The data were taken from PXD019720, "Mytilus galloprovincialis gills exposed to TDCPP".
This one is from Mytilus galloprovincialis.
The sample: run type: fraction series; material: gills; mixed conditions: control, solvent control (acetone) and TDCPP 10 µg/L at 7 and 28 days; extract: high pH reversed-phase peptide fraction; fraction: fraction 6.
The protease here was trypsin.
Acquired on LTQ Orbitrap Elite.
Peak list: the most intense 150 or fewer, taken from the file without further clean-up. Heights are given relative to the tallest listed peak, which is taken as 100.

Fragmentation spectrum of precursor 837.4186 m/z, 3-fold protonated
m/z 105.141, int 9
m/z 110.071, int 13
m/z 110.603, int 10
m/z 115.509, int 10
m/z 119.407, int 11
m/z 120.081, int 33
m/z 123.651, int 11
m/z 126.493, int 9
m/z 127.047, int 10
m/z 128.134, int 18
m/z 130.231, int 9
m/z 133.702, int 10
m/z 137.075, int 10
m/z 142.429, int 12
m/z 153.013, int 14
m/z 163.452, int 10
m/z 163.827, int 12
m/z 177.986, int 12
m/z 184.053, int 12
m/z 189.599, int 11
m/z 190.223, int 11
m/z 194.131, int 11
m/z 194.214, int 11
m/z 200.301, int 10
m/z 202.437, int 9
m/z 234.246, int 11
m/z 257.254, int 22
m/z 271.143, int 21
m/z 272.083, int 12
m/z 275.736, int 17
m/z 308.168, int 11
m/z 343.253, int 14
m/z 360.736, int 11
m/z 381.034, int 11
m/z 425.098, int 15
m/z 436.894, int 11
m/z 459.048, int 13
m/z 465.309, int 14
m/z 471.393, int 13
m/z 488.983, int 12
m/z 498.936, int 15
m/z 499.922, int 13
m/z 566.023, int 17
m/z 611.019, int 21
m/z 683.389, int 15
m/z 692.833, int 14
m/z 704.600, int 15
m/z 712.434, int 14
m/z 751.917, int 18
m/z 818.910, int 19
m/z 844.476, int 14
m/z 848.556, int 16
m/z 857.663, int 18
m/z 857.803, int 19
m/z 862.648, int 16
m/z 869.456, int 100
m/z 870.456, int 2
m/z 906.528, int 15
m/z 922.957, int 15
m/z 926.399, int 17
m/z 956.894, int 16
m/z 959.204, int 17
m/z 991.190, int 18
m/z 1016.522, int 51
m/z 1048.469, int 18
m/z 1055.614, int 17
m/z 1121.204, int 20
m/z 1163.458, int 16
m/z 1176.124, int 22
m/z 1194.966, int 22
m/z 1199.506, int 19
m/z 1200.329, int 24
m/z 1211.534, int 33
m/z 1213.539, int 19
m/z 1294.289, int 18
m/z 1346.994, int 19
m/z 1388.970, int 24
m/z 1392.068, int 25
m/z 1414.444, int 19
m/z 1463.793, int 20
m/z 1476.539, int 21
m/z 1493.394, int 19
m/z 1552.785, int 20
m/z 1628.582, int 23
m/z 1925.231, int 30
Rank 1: [TMT6plex]-IPNEADFLAVYSTSSGYGSFR
Confidence: high
Next best: n/a
Theoretical neutral mass: 2509.2328 Da; Error: +0.5 ppm; Share of listed intensity explained: 20%; Species: Mytilus galloprovincialis; Order not fixed by the main ion series: P2-E4, A5-D6, L8-V10, S12-R21
Ions assigned: b6 = 869.456, b7 = 1016.522, y11 = 1211.534, Imm-F = 120.081, y10 = 1048.469, reporter ion = 128.134, b4 = 683.389, b1 = 343.253, b6+i = 870.456